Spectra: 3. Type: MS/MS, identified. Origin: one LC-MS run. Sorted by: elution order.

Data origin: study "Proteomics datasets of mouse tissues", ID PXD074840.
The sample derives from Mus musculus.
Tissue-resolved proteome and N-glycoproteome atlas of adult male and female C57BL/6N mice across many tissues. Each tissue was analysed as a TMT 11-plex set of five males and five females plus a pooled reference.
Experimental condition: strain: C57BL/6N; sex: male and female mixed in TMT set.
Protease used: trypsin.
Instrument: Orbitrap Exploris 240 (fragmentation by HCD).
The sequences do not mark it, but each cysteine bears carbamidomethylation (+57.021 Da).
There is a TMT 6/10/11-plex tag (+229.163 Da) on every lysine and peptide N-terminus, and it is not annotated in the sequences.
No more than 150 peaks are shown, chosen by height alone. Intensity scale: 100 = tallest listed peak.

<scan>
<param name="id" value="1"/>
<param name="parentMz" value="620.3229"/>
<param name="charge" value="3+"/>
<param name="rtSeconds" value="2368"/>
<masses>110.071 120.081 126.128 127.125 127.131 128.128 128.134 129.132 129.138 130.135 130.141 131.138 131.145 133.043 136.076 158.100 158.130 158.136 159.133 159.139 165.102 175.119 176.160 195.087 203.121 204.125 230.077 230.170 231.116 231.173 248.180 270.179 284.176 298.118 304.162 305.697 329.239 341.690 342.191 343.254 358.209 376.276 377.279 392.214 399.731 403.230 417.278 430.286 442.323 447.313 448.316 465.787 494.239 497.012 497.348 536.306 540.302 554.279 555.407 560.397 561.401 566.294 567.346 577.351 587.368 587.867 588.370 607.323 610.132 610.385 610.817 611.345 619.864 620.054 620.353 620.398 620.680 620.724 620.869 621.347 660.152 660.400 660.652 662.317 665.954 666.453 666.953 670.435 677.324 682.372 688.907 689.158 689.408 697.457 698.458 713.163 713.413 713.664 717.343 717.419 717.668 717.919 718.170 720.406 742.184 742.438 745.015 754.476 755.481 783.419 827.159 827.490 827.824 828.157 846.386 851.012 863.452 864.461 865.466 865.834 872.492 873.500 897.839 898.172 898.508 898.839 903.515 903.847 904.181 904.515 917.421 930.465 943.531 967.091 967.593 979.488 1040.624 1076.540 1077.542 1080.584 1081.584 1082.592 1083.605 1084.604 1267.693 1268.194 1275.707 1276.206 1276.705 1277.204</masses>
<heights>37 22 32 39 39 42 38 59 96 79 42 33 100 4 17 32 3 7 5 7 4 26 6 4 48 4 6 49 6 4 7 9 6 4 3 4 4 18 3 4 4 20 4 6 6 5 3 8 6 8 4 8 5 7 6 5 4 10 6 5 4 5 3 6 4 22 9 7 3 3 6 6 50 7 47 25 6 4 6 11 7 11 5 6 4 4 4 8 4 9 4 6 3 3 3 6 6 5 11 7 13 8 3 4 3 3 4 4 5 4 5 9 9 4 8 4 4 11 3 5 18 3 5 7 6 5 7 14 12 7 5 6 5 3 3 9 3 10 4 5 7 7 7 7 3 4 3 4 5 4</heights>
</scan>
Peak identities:
imm. H 110.071
reporter 126.128
reporter 127.125
reporter 127.131
reporter 128.128
reporter 128.134
reporter 129.132
reporter 129.138
reporter 130.135
reporter 130.141
reporter 131.138
reporter 131.145
y1 175.119
whole tag 230.170
whole tag isotope 231.173
b3++ 284.176
y5++ 304.162
b1 329.239
b4++ 341.690
b4++ isotope 342.191
b5++ 392.214
b2 430.286
y4 494.239
b3 567.346
y5 607.323
b4 682.372
y6 720.406
b5 783.419
y8 864.461
y8 isotope 865.466
y9 979.488
y10 1076.540
y10 isotope 1077.542
Rank 1: VTHDTPDGSILMSTR (prob. 99%)
Organism: Mus musculus

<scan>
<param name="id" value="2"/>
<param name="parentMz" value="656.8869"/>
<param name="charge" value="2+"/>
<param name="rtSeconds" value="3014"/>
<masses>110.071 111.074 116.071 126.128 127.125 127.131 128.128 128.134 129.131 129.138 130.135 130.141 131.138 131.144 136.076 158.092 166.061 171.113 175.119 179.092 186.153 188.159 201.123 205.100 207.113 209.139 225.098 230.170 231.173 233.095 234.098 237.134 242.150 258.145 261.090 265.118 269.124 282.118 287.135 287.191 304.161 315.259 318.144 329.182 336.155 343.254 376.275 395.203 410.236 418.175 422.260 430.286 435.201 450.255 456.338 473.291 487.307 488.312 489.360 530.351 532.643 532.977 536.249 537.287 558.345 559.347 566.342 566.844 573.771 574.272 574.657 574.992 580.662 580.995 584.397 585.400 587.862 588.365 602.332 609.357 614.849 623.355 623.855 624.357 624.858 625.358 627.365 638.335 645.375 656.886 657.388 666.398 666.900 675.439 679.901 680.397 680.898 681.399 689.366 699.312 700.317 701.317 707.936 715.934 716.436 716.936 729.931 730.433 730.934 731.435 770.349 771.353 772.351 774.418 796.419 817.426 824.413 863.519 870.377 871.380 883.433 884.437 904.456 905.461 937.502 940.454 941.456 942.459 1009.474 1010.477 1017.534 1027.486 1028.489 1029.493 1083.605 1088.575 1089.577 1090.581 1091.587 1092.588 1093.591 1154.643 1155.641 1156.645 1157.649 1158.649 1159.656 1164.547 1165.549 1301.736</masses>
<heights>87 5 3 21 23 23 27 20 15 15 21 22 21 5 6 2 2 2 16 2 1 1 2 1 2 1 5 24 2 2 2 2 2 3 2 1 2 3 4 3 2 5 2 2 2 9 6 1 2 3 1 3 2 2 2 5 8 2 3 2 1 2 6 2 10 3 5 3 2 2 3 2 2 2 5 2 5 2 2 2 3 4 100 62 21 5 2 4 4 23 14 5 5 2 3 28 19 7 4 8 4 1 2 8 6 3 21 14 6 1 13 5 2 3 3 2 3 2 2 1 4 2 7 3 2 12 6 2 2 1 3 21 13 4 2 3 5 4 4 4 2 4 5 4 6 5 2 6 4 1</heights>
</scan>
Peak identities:
reporter 126.128
reporter 127.125
reporter 127.131
reporter 128.128
reporter 128.134
reporter 129.131
reporter 129.138
reporter 130.135
reporter 130.141
reporter 131.138
reporter 131.144
imm. Y 136.076
whole tag 230.170
whole tag isotope 231.173
b1 287.191
y1 376.275
a2 422.260
b2 450.255
y2 489.360
b3 537.287
b4 638.335
precursor++ 656.886
precursor++ isotope 657.388
y3 675.439
a5 796.419
b5 824.413
y5 863.519
b6 937.502
Rank 1: GYSTWLK (prob. 90%)
Organism: Mus musculus
Likely interfering peptide: ISGASEKDIVHSGLAYTMER [z=4] - y1 175.119, y2 304.161, b2 430.286, y3 435.201, b3 487.307, y4 536.249, b4 558.345, b5 645.375, y5 699.312, y6 770.349, b6 774.418, y7 883.433, y8 940.454, y9 1027.486, y10 1164.547

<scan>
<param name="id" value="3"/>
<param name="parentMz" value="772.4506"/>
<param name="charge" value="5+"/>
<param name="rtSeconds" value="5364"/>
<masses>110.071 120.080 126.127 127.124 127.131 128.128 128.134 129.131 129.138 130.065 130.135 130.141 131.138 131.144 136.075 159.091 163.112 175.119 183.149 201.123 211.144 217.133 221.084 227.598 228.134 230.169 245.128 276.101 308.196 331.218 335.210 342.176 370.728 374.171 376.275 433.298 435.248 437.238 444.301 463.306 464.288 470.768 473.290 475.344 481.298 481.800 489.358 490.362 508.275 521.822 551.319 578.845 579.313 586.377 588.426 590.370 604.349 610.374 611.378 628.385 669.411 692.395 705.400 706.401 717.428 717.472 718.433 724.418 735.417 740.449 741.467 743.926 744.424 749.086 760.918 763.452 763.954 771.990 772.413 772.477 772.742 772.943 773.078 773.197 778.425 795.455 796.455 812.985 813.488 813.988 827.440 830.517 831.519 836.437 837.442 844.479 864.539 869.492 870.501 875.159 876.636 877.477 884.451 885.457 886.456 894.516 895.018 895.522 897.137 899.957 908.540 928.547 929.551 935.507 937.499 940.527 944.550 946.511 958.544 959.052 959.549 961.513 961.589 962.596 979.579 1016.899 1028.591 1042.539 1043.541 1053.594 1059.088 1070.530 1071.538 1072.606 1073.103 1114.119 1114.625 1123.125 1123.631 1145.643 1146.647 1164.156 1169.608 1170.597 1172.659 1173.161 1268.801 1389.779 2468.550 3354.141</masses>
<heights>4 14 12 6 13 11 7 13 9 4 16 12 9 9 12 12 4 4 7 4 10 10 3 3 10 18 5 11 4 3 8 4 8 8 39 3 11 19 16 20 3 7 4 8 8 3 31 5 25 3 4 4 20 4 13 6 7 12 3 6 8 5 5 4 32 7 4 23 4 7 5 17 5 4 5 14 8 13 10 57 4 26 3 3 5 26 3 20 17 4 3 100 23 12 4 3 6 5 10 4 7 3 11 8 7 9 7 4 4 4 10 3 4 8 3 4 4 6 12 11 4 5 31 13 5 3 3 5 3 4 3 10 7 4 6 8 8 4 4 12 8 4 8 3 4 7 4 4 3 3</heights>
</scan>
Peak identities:
imm. F 120.080
reporter 126.127
reporter 127.124
reporter 127.131
reporter 128.128
reporter 128.134
reporter 129.131
reporter 129.138
reporter 130.135
reporter 130.141
reporter 131.138
reporter 131.144
imm. Y 136.075
whole tag 230.169
b1 331.218
int(NLN) 342.176
int(PFE) 374.171
y1 376.275
b2 444.301
y6++ 481.298
y6++ isotope 481.800
y2 489.358
y2 isotope 490.362
y8-H2O++ 578.845
int(LDK) 586.377
y3 588.426
b4 669.411
y4 717.472
int(DKVY) 735.417
b5 740.449
b10++ 763.452
b10++ isotope 763.954
b11++ 812.985
b11++ isotope 813.488
b11++ 2nd isotope 813.988
y5 864.539
b6 869.492
b12++ 894.516
b12++ isotope 895.018
b12++ 2nd isotope 895.522
b7 940.527
b13++ 958.544
b13++ isotope 959.052
b13++ 2nd isotope 959.549
y6 961.589
y6 isotope 962.596
b15++ 1072.606
b15++ isotope 1073.103
b16-H2O++ 1114.119
b16-H2O++ isotope 1114.625
b16++ 1123.125
b16++ isotope 1123.631
b17-NH3++ 1164.156
b17++ 1172.659
b17++ isotope 1173.161
Rank 1: TLPQAEALDKVYQIDTVINLNVPFEVIK (prob. 99%)
Organism: Mus musculus
Likely interfering peptide: MYVFGGWVPLVMDDVK [z=3] - y2 475.344, y3 590.370, y4 705.400, y5 836.437, b6 884.451, y6 935.507, b7 1070.530, y8 1145.643